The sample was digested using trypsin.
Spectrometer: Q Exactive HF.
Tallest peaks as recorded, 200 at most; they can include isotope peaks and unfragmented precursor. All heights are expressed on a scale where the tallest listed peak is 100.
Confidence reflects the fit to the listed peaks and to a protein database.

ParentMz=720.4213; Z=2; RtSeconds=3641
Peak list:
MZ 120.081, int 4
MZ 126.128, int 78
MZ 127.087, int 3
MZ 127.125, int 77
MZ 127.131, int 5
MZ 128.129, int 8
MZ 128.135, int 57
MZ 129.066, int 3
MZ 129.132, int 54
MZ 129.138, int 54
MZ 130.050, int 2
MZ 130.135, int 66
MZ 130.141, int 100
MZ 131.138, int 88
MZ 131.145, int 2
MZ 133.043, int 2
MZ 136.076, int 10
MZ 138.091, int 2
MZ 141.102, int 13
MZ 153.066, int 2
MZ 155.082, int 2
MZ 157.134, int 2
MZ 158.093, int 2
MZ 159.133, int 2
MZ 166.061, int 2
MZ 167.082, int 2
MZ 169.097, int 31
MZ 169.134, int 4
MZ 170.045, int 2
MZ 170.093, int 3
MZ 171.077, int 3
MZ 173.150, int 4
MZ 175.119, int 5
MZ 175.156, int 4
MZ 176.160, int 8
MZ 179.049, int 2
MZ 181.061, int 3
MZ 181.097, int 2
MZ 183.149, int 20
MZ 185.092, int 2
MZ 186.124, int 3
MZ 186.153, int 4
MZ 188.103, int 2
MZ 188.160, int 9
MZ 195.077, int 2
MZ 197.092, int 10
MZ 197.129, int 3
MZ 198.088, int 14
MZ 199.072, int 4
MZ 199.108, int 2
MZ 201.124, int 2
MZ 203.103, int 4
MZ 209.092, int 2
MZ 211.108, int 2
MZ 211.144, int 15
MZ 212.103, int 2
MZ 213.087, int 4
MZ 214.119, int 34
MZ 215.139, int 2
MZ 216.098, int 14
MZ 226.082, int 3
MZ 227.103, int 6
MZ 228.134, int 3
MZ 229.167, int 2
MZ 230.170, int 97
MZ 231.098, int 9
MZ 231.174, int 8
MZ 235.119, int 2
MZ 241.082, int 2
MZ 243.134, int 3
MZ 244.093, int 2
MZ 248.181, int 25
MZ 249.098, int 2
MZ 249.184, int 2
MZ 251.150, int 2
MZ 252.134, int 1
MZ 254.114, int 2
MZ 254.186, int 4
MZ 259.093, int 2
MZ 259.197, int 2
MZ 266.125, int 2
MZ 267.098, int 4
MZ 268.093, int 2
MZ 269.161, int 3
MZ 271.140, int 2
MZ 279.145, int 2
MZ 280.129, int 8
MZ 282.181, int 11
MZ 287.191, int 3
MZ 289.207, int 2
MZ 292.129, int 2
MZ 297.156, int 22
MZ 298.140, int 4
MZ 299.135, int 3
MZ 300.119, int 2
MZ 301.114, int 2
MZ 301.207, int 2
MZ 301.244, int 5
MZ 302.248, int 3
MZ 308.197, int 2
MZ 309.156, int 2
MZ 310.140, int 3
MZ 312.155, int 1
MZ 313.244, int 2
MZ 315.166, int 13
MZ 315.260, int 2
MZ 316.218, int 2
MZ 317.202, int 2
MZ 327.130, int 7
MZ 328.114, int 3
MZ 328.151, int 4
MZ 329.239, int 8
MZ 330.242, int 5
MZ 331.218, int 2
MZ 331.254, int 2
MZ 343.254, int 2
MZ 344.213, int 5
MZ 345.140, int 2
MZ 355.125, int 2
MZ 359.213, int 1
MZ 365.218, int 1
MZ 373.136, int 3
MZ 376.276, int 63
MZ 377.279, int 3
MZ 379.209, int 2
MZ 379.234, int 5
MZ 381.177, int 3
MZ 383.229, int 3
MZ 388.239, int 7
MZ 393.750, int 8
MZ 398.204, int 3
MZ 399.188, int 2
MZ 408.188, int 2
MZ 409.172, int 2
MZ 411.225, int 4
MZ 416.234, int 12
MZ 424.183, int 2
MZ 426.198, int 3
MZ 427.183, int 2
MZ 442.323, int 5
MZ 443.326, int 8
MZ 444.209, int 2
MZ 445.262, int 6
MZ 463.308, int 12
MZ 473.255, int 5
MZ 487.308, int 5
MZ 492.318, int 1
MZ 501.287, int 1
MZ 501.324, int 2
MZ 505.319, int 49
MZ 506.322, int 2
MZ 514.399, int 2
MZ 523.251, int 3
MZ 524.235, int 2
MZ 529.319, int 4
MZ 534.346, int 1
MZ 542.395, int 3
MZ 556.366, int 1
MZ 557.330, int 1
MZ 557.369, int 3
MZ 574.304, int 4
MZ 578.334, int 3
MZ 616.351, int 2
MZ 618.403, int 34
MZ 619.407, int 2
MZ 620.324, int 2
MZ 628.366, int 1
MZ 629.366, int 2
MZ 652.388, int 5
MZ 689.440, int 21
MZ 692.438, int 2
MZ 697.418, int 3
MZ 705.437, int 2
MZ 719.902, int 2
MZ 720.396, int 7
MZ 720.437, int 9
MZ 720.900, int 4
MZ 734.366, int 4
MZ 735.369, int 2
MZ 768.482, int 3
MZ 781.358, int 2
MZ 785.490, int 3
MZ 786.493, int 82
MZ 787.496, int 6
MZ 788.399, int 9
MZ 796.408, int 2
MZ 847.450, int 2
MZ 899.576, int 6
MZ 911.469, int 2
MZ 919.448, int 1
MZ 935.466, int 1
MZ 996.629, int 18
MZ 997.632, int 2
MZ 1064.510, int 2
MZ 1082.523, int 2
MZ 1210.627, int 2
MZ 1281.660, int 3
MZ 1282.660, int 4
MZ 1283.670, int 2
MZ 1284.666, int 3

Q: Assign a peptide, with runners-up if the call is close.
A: VNTEPLPAIEK(tmt)
Reliability: 99%

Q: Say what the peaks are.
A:
| m/z | ion |
|---|---|
| 126.128 | tag reporter |
| 127.125 | tag reporter |
| 127.131 | tag reporter |
| 128.129 | tag reporter |
| 128.135 | tag reporter |
| 129.132 | tag reporter |
| 129.138 | tag reporter |
| 130.135 | tag reporter |
| 130.141 | tag reporter |
| 131.138 | tag reporter |
| 131.145 | tag reporter |
| 141.102 | int. PA-CO |
| 169.097 | int. PA |
| 183.149 | int. PL-CO |
| 186.124 | a2 |
| 188.103 | int. NT-CO |
| 197.092 | b2-NH3 |
| 198.088 | int. NT-H2O |
| 199.108 | int. EP-CO |
| 203.103 | int. TE-CO |
| 209.092 | int. EP-H2O |
| 211.144 | int. PL |
| 213.087 | int. TE-H2O |
| 214.119 | b2 |
| 215.139 | int. IE-CO |
| 216.098 | int. NT |
| 227.103 | int. EP |
| 230.170 | whole tag |
| 231.098 | int. TE |
| 231.174 | whole tag M+1 |
| 243.134 | int. IE |
| 282.181 | int. LPA |
| 297.156 | b3-H2O |
| 298.140 | b3-NH3 |
| 308.197 | int. PLP |
| 310.140 | int. TEP-H2O |
| 315.166 | b3 |
| 327.130 | int. NTE-H2O |
| 328.151 | int. TEP |
| 345.140 | int. NTE |
| 376.276 | y1 |
| 377.279 | y1 M+1 |
| 379.234 | int. PLPA |
| 393.750 | y5(2+) |
| 411.225 | int. PAIE |
| 426.198 | b4-H2O |
| 427.183 | b4-NH3 |
| 444.209 | b4 |
| 487.308 | y2-H2O |
| 492.318 | int. PLPAI |
| 505.319 | y2 |
| 506.322 | y2 M+1 |
| 523.251 | b5-H2O |
| 524.235 | b5-NH3 |
| 618.403 | y3 |
| 619.407 | y3 M+1 |
| 689.440 | y4 |
| 734.366 | b7-NH3 |
| 735.369 | b7-NH3 M+1 |
| 768.482 | y5-H2O |
| 786.493 | y5 |
| 787.496 | y5 M+1 |
| 899.576 | y6 |
| 996.629 | y7 |
| 997.632 | y7 M+1 |

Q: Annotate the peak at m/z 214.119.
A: What appears at m/z 214.119 is b2, namely the first 2 residues (VN), charge 1+.

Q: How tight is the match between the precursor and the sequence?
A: The calculated m/z is 720.4190, so the error is +3.2 ppm.

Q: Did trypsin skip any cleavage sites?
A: No, none.